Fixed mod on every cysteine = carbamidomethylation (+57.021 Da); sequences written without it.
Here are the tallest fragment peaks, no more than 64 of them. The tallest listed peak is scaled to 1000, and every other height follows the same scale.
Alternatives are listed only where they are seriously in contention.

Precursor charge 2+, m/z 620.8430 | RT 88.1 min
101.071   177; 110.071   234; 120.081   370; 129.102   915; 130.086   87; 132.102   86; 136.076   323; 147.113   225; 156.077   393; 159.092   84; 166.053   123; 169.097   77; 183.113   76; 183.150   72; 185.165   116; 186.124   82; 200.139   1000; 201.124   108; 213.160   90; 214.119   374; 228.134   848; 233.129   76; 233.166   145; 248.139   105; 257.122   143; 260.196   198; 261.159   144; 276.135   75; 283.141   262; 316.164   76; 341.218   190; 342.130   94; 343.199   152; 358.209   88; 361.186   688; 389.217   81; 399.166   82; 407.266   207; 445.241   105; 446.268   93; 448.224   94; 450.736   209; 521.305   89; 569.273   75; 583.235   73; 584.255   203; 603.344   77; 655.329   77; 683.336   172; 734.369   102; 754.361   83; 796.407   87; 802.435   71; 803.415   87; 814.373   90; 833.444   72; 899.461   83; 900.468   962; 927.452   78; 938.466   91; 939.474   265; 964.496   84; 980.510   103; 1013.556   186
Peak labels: 147.113 y1 +K, 803.415 y7, 900.468 y8 +P, 450.736 y8^2+, 1013.556 y9 +I, 228.134 b2 +NI, 341.218 b3 +I, 129.102 y1-18, 130.086 y1-17, 201.124 y2-17, 200.139 a2, 342.130 int. PED, 584.255 int. PEDLE
Possible identities:
  NIIPEDLEVAK: 99%
Theoretical neutral mass: 1239.6711 Da
Precursor mass error: +0.3 ppm
Neutral mass: 1239.671 Da
Order not fixed by the main ion series: N1-I2, E5-A10

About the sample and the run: The peptides result from digestion with trypsin. MS2 fragmentation method: HCD.